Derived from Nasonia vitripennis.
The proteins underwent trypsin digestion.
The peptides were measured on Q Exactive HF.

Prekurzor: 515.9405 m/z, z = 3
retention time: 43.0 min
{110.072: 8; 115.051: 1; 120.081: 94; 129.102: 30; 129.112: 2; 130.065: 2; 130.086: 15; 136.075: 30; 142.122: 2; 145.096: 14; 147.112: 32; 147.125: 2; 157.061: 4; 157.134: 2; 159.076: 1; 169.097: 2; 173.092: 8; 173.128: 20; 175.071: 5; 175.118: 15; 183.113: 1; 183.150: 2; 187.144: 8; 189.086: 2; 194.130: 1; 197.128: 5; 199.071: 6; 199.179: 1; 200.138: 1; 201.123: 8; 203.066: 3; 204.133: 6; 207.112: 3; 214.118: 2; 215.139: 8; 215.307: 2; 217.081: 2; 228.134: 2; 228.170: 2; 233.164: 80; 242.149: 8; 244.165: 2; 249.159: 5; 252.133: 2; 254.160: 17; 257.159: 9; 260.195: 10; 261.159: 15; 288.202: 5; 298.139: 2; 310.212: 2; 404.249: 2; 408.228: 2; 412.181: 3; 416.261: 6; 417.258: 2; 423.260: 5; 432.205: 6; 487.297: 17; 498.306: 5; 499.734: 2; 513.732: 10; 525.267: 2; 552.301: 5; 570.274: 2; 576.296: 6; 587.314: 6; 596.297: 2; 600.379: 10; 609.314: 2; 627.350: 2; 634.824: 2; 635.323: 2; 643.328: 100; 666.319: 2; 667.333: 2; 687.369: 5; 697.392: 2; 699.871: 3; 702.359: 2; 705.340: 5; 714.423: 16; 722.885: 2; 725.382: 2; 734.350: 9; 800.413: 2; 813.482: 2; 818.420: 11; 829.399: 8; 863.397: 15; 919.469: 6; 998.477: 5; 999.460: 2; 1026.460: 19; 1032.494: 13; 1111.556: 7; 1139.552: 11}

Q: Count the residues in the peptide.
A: Peptide length = 13 residues.

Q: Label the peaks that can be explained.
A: 147.112 y1, 260.195 y2, 423.260 y3, 552.301 y4, 667.333 y5, 1032.494 y9, 643.328 y11 2+, 699.871 y12 2+, 261.159 b2, 129.102 y1-H2O, 130.086 y1-NH3, 233.164 a2, 252.133 int. PGP, 254.160 int. PR, 120.081 Imm-F, 129.112 Imm-R, 136.075 Imm-Y

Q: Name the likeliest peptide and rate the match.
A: FLPRPGPNDEYIK - 0.99
Further peaks fit a co-eluting peptide: ESVNLAQIR, charge 2, m/z 515.29; its peaks: 175.118 y1, 217.081 b2, 288.202 y2, 416.261 y3, 487.297 y4, 600.379 y5, 714.423 y6